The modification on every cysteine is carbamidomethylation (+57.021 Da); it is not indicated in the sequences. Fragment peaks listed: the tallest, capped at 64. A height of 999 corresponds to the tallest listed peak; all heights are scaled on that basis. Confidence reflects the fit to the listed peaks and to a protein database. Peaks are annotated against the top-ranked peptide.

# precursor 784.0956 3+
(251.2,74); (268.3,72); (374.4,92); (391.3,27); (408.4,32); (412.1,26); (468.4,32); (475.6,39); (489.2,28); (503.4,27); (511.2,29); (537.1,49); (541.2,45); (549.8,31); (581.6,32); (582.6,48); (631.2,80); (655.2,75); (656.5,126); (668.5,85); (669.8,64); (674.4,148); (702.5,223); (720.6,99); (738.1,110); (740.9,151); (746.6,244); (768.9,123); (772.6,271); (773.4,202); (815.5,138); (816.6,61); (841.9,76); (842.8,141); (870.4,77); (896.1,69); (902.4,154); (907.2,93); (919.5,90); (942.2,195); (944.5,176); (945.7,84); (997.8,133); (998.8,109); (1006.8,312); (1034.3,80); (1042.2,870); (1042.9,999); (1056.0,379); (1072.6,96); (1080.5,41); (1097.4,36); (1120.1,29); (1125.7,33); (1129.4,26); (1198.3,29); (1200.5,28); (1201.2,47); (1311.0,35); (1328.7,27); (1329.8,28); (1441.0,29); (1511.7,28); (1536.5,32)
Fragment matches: {"374.4": "y3 +QAR", "503.4": "y4 +E", "702.5": "y6 +AQ", "815.5": "y7 +L", "408.4": "y7++", "944.5": "y8 +E", "1072.6": "y9 +K", "537.1": "y9++", "1328.7": "y11 +QQ", "841.9": "y14++ +LLQ", "942.2": "y16++ +AE", "1006.8": "y17++ +E", "1042.2": "y18++ +A", "738.1": "y19+++ +K", "268.3": "b2 +[Delta:H(2)C(2)]-LK", "468.4": "b4 +AE", "668.5": "b6 +AE", "391.3": "b7++ +L", "768.9": "b13++", "997.8": "y17-H2O++", "1097.4": "y19-H2O++", "251.2": "b2-NH3", "631.2": "b11-H2O++ or y5", "816.6": "y7 isotope", "945.7": "y8 isotope", "1329.8": "y11 isotope"}
Putative peptide: [Delta:H(2)C(2)]-LKAEAELLQQQKELAQEQAR
Chance of being right: 0.85
Next best: -
Precursor error: -0.1 ppm | Intensity explained: 44% | Protein: Plectin (PLEC, Q15149) | Position in protein: 2462-2481 | Taxon: Homo sapiens | Stretches of unproven order: A5-E6, L8-Q9, A15-Q16, Q18-R20

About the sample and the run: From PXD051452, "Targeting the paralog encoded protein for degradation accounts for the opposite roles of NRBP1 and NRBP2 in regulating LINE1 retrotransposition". The origin of the sample is Homo sapiens. Experimental condition: strain: MCF-7; material: cells; extract: immunoprecipitate, in-gel trypsin digest. Digestion was done with trypsin. The fragment scans are low resolution (about ±0.5 m/z).